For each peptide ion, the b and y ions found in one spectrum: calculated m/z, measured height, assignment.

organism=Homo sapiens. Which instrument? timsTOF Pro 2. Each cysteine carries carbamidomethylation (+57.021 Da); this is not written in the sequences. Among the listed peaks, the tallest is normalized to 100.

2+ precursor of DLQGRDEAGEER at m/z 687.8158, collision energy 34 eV
304.162 96 y2
561.263 95 y5
685.326 68 b6
690.305 100 y6
961.433 60 y8
1071.470 40 b10

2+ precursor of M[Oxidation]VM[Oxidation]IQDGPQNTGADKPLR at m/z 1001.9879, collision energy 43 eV
507.231 96 b4
750.316 100 b6
1196.638 88 y11
1247.539 48 b11
1253.660 71 y12

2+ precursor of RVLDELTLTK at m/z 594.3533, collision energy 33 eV
248.160 50 y2
361.245 79 y3
462.292 50 y4
484.288 55 b4
613.330 22 b5
704.419 16 y6
726.414 100 b6
827.462 79 b7
940.546 43 b8
1041.594 33 b9

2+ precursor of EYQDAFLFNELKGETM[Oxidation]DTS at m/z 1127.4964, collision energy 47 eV
322.124 40 y3
469.160 100 y4
536.199 54 b4
570.208 34 y5
607.236 61 b5
699.250 23 y6
754.304 36 b6
756.272 66 y7
867.388 50 b7
884.367 64 y8
997.451 51 y9
1014.457 51 b8
1128.500 95 b9
1240.536 39 y11
1257.542 47 b10
1387.605 60 y12
1498.721 28 b12
1500.689 20 y13

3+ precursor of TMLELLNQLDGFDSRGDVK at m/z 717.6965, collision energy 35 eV
233.095 55 b2
246.181 48 y2
346.180 56 b3
418.230 25 y4
475.222 69 b4
588.306 26 b5
604.799 100 y11(2+)
661.363 52 y6
668.828 92 y12(2+)
701.390 36 b6
725.850 62 y13(2+)
776.390 46 y7
782.392 57 y14(2+)
838.934 79 y15(2+)
903.455 92 y16(2+)
923.458 27 y8
959.997 67 y17(2+)
980.480 61 y9
1025.517 68 y18(2+)
1095.506 67 y10
1208.591 34 y11

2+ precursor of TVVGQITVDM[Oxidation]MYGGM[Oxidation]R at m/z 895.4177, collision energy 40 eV
379.176 79 y3
436.197 100 y4
485.272 57 b5
598.356 87 b6
599.261 56 y5
730.301 29 y6
798.472 64 b8
992.363 44 y8
1060.534 48 b10
1091.432 43 y9
1192.479 34 y10
1305.564 62 y11
1490.644 79 y13

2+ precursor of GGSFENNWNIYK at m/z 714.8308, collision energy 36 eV
310.176 47 y2
349.151 33 b4
423.260 53 y3
478.193 49 b5
537.303 100 y4
592.236 43 b6
706.279 42 b7
723.382 63 y5
837.425 34 y6
892.358 32 b8
951.468 99 y7
1006.401 8 b9
1080.511 37 y8
1119.485 22 b10
1227.579 25 y9
1282.549 35 b11

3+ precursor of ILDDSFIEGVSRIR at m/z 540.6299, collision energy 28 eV
408.738 71 y7(2+)
465.280 78 y8(2+)
691.330 100 b6
804.414 42 b7
816.469 36 y7
929.553 51 y8

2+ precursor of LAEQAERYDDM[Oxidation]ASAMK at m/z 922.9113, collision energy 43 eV
507.260 100 y5
654.295 55 y6
769.322 62 y7
798.410 52 b7
1076.501 49 b9
1191.528 87 b10

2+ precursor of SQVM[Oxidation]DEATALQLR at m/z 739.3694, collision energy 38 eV
216.098 86 b2
288.203 70 y2
416.262 40 y3
462.202 100 b4
529.346 36 y4
577.229 85 b5
600.383 43 y5
701.430 59 y6
772.468 30 y7
878.356 41 b8
901.510 31 y8
1016.537 74 y9
1062.477 48 b10
1163.573 39 y10
1262.641 67 y11

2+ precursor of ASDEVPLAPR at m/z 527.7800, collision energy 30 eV
274.103 28 b3
403.146 27 b4
456.293 22 y4
502.214 51 b5
553.346 100 y5
652.414 23 y6
781.457 25 y7
896.484 16 y8
983.516 22 y9

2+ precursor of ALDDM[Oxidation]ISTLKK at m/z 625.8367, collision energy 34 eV
415.182 54 b4
576.372 100 y5
689.456 46 y6
836.491 55 y7
951.518 66 y8
1066.545 57 y9
1179.629 66 y10

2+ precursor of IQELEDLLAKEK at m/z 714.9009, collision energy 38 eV
371.193 93 b3
404.250 28 y3
475.287 24 y4
484.277 100 b4
701.456 70 y6
841.430 63 b7
945.525 61 y8
1025.551 23 b9
1058.609 50 y9
1187.652 47 y10
1282.689 59 b11